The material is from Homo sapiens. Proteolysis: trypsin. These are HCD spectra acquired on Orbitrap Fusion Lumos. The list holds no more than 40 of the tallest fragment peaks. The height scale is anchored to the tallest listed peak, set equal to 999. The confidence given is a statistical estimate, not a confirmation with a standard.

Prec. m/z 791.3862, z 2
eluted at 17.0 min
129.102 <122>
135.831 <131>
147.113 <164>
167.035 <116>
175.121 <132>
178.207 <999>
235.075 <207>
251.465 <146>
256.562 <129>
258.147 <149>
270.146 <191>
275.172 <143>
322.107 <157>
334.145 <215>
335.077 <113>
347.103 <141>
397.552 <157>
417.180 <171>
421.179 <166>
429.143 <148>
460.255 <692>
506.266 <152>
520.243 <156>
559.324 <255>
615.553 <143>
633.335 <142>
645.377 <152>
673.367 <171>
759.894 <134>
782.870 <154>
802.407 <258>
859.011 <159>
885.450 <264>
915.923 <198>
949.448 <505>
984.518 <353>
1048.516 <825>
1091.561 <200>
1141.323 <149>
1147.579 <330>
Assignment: ISSM[Oxidation]VVM[Oxidation]ENVGQQK [0.99]
Mods: oxidation on M4 and oxidation on M7
Formula: C64H112N18O24S2
Calculated monoisotopic mass: 1580.7538 Da
Precursor mass error: +2.5 ppm
Protein match: ATP-dependent DNA helicase Q1 (RECQL, P46063)
Position in protein: 426-439
Protein's organism: Homo sapiens
Observed mass: 1580.758 Da
Residues the ladder does not order: I1-M4, G11-Q12
Ions assigned:
ion	m/z
y1-H2O	129.102
y1	147.113
internal SM[Oxidation]	235.075
y2-NH3	258.147
b3-H2O	270.146
y2	275.172
internal SSM[Oxidation]	322.107
internal SM[Oxidation]V	334.145
b4-H2O	417.180
internal SSM[Oxidation]V	421.179
y4	460.255
y5	559.324
b6	633.335
y6	673.367
p-NH3²⁺	782.870
y7	802.407
y8-CH4SO	885.450
y8	949.448
y9-CH4SO	984.518
y9	1048.516
y10	1147.579